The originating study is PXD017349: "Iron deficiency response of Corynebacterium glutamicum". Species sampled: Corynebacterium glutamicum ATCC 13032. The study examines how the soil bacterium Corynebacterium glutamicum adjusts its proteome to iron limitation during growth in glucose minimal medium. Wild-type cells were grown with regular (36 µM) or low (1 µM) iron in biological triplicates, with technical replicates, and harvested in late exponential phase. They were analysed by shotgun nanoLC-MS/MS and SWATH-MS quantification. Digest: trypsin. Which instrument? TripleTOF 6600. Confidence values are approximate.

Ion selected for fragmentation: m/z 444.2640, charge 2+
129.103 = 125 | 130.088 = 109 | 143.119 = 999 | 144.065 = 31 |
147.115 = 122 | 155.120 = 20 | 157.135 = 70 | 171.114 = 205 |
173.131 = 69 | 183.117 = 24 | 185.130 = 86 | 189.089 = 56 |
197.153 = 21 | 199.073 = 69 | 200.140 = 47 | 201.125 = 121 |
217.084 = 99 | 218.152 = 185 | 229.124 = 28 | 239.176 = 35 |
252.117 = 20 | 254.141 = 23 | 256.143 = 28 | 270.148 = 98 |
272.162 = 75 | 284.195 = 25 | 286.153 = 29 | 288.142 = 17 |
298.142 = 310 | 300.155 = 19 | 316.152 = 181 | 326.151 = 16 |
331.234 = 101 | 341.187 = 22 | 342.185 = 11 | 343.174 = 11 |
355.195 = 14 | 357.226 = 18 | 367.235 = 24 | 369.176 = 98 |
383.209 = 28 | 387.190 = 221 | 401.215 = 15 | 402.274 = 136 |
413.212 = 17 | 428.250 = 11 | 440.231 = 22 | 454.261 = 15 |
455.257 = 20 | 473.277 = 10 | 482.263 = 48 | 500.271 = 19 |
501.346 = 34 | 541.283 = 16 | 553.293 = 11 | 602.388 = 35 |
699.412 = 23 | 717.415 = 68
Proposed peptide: GLDTVALAK
Probability: 0.99
Elemental formula: C39H70N10O13
Calculated monoisotopic mass: 886.5124 Da
Error: +1.2 ppm
Bonds covered: 7 of 8
Species: Corynebacterium glutamicum
Residues whose order the peaks leave open: G1-L2
Ion assignments: 129.103 y_1-H2O; 130.088 y_1-NH3; 143.119 a_2; 147.115 y_1; 157.135 internal AL-CO; 171.114 b_2; 185.130 internal AL; 189.089 internal DT-CO; 199.073 internal DT-H2O; 200.140 y_2-H2O; 201.125 y_2-NH3; 217.084 internal DT; 218.152 y_2; 272.162 internal TVA; 298.142 internal DTV-H2O; 316.152 internal DTV; 331.234 y_3; 369.176 b_4-H2O; 387.190 b_4; 402.274 y_4; 501.346 y_5; 602.388 y_6; 699.412 y_7-H2O; 717.415 y_7